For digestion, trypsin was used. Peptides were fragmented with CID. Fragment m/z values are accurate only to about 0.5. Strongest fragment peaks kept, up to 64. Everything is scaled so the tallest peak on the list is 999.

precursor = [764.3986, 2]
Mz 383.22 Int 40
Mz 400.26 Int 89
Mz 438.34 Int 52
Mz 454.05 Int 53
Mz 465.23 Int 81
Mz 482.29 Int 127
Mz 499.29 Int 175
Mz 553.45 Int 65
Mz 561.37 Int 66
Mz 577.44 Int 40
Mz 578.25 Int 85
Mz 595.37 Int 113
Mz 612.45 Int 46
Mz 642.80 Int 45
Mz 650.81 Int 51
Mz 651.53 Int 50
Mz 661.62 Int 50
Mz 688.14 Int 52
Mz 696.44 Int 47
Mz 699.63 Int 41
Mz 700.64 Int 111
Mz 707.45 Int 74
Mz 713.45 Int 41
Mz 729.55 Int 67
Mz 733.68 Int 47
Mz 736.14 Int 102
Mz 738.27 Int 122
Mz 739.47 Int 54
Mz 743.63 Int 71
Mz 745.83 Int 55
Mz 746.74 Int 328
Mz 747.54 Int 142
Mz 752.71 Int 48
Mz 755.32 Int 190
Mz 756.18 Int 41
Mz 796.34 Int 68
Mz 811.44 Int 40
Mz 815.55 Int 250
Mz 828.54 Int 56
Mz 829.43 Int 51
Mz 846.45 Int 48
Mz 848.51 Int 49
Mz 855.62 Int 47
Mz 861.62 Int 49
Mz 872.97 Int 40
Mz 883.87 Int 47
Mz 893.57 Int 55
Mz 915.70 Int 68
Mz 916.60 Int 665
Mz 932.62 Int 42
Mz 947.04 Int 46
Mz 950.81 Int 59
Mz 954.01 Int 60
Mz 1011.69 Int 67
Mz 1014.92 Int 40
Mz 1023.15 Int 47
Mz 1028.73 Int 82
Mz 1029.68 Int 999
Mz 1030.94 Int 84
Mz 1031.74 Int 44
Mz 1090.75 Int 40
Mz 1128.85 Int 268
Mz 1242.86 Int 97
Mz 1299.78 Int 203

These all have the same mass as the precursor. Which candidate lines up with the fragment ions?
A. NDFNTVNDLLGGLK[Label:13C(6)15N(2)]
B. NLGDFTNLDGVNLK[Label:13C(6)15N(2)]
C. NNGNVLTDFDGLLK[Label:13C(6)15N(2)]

Chosen: C (NNGNVLTDFDGLLK[Label:13C(6)15N(2)]).

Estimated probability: 99%
What each peak is:
| m/z | ion |
|---|---|
| 438.34 | y4 |
| 553.45 | y5 |
| 700.64 | y6 |
| 815.55 | y7 |
| 916.60 | y8 |
| 1029.68 | y9 |
| 1128.85 | y10 |
| 1242.86 | y11 |
| 1299.78 | y12 |
| 707.45 | y13++ |
| 400.26 | b4 |
| 499.29 | b5 |
| 612.45 | b6 |
| 713.45 | b7 |
| 828.54 | b8 |
| 1011.69 | y9-H2O |
| 383.22 | b4-NH3 |
| 482.29 | b5-NH3 |
| 595.37 | b6-NH3 |
| 696.44 | b7-NH3 |
| 811.44 | b8-NH3 |
| 755.32 | precursor-H2O++ |